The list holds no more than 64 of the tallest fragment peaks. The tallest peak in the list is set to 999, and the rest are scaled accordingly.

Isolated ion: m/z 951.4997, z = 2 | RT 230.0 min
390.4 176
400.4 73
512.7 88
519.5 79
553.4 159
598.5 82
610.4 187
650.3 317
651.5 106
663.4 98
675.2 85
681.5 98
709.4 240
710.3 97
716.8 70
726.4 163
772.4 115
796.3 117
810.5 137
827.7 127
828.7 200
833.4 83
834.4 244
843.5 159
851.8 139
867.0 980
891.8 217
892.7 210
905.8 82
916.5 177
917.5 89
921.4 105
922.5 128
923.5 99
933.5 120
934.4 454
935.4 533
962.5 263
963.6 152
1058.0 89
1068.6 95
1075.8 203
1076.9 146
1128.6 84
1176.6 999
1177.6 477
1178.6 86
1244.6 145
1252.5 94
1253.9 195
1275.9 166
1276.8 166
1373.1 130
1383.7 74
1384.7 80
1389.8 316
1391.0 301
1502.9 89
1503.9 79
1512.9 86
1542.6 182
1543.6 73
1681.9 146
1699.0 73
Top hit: AEQALNVTLQAIMESVGK
Est. probability: 99%
Molecular formula: C81H140N22O28S
Calculated mass: 1900.9928 Da
Error: -4.2 ppm
Share of listed intensity explained: 52%
Backbone bonds with an ion: 12 of 17
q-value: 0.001
Measured neutral mass: 1900.985 Da
Residues the ladder does not order: A1-E2, Q3-A4, A11-I12, S15-V16, G17-K18
Ions assigned: y(4) (390.4), y(5) (519.5), y(6) (650.3), y(8) (834.4), y(9) (962.5), y(10) (1075.8), y(11) (1176.6), y(12) (1275.9), y(13) (1389.8), y(14) (1502.9), y(16)^2 (851.8), b(4) (400.4), b(7) (726.4), b(8) (827.7), b(10) (1068.6), b(12) (1252.5), b(13) (1383.7), b(14) (1512.9), b(16) (1699.0), b(6)-17 (610.4), b(7)-17 (709.4), b(8)-17 (810.5), b(9)-18 (922.5), b(16)-17 (1681.9), b(7)-17+i (710.3), y(9)+i (963.6), y(10)+i (1076.9), y(11)+i (1177.6), y(12)+i (1276.8), y(13)+i (1391.0), y(14)+i (1503.9)

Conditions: The study characterises the proteome of decellularized normal human breast tissue extracellular matrix and the tissue matrix gel hydrogel derived from it, to check that the hydrogel preserves native matrix proteins, especially collagens. Breast tissue from two mastectomy patients was decellularized, freeze-dried and analysed by LC-MS/MS. These runs cover the decellularized matrix samples. The sample: organism: Homo sapiens; material: decellularized breast tissue extracellular matrix; method: nanoLC-MS/MS, LTQ-Orbitrap Elite. The peptides come from proteins digested with trypsin. Acquired with CID fragmentation. MS2 resolution: low (0.5 m/z tolerance).